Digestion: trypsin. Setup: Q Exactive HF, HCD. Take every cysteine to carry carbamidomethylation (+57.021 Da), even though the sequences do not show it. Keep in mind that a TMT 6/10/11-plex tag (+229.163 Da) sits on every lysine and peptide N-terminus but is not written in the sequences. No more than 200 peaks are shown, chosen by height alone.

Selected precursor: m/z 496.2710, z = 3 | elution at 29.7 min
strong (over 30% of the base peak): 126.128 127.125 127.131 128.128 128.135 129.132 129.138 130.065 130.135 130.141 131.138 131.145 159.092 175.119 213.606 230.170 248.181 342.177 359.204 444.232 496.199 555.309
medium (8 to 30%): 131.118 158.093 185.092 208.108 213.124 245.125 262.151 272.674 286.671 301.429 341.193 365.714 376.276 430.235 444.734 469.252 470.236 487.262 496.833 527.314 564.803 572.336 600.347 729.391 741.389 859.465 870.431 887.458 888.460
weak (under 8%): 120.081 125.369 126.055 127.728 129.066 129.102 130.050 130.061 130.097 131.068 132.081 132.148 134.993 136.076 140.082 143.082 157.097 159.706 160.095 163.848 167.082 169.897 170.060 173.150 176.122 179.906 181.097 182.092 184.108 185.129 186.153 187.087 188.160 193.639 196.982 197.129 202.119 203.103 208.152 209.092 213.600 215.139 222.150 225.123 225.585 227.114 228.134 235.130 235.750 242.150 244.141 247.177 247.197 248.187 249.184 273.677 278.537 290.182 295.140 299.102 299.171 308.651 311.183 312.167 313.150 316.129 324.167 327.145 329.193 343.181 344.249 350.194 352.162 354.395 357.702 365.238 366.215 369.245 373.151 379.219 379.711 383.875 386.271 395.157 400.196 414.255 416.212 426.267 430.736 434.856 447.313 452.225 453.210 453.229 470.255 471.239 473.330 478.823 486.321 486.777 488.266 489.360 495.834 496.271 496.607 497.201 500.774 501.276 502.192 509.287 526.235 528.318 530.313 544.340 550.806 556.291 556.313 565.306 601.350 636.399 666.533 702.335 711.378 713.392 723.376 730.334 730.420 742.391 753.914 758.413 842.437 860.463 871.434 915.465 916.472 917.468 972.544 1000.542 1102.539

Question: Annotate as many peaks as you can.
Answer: y_1 = 175.119; imm. W = 159.092; y_3 = 359.204; b_3-NH3 = 555.309; tag reporter = 128.135; tag reporter = 128.128; tag reporter = 129.138; tag reporter = 131.145; tag reporter = 129.132; tag reporter = 131.138; tag reporter = 127.125; tag reporter = 127.131; tag reporter = 130.135; b_5²⁺ = 444.232; tag reporter = 130.141; y_3-NH3 = 342.177; whole tag = 230.170; tag reporter = 126.128; y_1-NH3 = 158.093; b_5 = 887.458; y_5 = 600.347; y_4-NH3 = 470.236; b_3²⁺ = 286.671; b_5-NH3 = 870.431; y_2-NH3 = 245.125; b_5²⁺ iso1 = 444.734; int(PS) = 185.092; y_4 = 487.262; b_4-NH3 = 741.389; y_2 = 262.151; y_4-H2O = 469.252; a_5 = 859.465; b_3 = 572.336; y_3-H2O = 341.193; y_6 = 729.391; b_7²⁺ = 564.803; b_5 iso1 = 888.460; b_2-NH3 = 426.267; b_4²⁺ = 379.711; int(PS-CO) = 157.097; int(EW) = 316.129; int(IQ) = 242.150; b_4 = 758.413; b_5-NH3 iso1 = 871.434; y_7 = 915.465; y_6-H2O = 711.378; int(QPS) = 313.150; imm. W iso1 = 160.095; y_4 iso1 = 488.266; y_5 iso1 = 601.350; b_3-NH3 iso1 = 556.313; a_4 = 730.420; a_5 iso1 = 860.463; b_1²⁺ = 193.639; p³⁺ = 496.271; b_7²⁺ iso1 = 565.306; y_3-NH3 iso1 = 343.181; p³⁺ iso1 = 496.607; b_2²⁺ = 222.150; b_6²⁺ = 500.774; a_6 = 972.544; y_4-H2O iso1 = 470.255; int(PS-H2O) = 167.082; a_3 = 544.340; b_7-NH3²⁺ = 556.291; y_2-H2O = 244.141; b_6 = 1000.542; b_4-NH3 iso1 = 742.391; b_1 = 386.271; tag reporter iso1 = 132.148; y_7 iso1 = 916.472; y_7 iso2 = 917.468; y_4-H2O²⁺ = 235.130; y_4-NH3 iso1 = 471.239; y_1 iso1 = 176.122; int(GEWE) = 502.192; int(QPS-H2O) = 295.140; int(GEW) = 373.151

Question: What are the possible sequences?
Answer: RGEWEIQPSR - 99%